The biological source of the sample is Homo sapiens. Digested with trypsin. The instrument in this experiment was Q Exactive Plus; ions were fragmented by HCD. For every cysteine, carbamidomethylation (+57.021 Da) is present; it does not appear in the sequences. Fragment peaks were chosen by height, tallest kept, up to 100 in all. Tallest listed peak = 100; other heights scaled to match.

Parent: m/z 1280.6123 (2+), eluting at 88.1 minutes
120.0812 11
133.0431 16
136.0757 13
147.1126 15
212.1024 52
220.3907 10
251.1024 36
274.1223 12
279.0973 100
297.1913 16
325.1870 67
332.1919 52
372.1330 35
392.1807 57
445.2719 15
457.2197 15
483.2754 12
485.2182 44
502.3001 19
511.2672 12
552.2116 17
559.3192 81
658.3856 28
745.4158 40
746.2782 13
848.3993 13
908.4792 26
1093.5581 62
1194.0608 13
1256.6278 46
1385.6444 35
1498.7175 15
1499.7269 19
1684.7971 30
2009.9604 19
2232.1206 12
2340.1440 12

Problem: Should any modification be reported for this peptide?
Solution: Negative.

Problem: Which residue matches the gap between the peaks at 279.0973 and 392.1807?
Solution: That is a gap of 113.0834, so it matches leucine or isoleucine (L/I) (residue mass 113.0841).

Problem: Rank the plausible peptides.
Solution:
- DYICPNIWLEYGQYSVGGIGQK, 0.99

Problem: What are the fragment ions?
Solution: {"y1": 147.11, "y3": 332.19, "y4": 445.27, "y5": 502.30, "y6": 559.32, "y7": 658.39, "y8": 745.42, "y9": 908.48, "y11": 1093.56, "y12": 1256.63, "b2": 279.10, "b3": 392.18, "b4": 552.21, "b6-NH3": 746.28, "a2": 251.10, "internal PN": 212.10, "internal IC": 274.12, "internal PNI": 325.19, "internal CPN": 372.13, "internal ICPN": 485.22, "internal PNIW": 511.27, "immonium C(cam)": 133.04, "immonium Y": 136.08}

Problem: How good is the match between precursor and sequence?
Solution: Calculated m/z 1280.6125 implies an error of -0.1 ppm.

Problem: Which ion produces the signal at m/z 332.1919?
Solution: The signal at m/z 332.1919 corresponds to y3, namely the last 3 residues (GQK), charge 1+.